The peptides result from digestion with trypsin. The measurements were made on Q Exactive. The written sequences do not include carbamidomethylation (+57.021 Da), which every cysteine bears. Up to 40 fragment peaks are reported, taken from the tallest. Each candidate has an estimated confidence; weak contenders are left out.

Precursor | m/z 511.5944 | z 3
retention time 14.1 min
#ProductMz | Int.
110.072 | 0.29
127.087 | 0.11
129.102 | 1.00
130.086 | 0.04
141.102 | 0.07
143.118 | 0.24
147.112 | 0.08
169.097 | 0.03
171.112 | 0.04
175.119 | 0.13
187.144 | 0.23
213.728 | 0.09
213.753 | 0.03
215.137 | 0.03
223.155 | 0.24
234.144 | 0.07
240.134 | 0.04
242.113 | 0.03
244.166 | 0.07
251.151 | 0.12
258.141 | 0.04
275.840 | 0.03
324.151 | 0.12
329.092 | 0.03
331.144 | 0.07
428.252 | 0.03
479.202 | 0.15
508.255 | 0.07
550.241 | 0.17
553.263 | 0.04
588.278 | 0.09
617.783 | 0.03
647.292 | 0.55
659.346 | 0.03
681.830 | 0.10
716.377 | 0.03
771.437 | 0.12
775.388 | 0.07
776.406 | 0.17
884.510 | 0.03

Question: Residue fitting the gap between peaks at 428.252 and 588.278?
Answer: The spacing of 160.026 matches cysteine (C) with carbamidomethylation, whose residue mass is 160.031.

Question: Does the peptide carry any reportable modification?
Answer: No, nothing to report.

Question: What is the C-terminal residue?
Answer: Arginine, R.

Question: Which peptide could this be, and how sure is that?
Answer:
1. AVKECGLKPASGCR | 99%

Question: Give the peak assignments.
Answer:
141.10 b3-H2O++
143.12 a2
171.11 b2
175.12 y1
324.15 y6++
331.14 internal-CGL
428.25 b4
479.20 y4
550.24 y5
553.26 y10++
588.28 b5
617.78 y11++
647.29 y6
681.83 y12++
775.39 y7